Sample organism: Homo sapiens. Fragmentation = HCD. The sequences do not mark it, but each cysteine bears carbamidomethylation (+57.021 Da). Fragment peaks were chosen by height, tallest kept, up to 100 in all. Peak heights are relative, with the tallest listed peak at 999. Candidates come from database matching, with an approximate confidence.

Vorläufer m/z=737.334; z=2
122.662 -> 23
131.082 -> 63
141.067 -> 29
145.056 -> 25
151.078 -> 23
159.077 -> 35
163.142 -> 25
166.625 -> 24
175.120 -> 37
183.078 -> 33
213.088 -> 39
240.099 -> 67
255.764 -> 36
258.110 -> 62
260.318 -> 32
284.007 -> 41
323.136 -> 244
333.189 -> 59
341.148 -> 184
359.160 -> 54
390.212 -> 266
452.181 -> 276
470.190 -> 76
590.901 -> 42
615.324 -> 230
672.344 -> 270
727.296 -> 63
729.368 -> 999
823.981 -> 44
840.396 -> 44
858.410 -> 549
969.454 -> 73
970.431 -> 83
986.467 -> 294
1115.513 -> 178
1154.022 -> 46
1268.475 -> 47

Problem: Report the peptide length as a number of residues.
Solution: 15 residues.

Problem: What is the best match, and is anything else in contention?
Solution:
1. EAGTEQEGGPQGGTR | confident, 99%

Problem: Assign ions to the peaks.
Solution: 131.08 [int(GT-28)], 141.07 [int(GT-18)], 159.08 [int(GT)], 175.12 [y1], 183.08 [b2-18], 240.10 [b3-18], 258.11 [b3], 333.19 [y3], 341.15 [b4-18], 359.16 [b4], 390.21 [y4], 470.19 [b5-18], 615.32 [y6], 672.34 [y7], 727.30 [b7-18], 729.37 [y8], 840.40 [y9-18], 858.41 [y9], 986.47 [y10], 1115.51 [y11]

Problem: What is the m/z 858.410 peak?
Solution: m/z 858.410 represents y9, namely the last 9 residues (EGGPQGGTR), charge 1+.

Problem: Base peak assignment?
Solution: Ion: y8. m/z: 729.368. Corresponds to the last 8 residues (GGPQGGTR), charge 1+.

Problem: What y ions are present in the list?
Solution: y1, y3, y4, y6, y7, y8, y9, y10 and y11.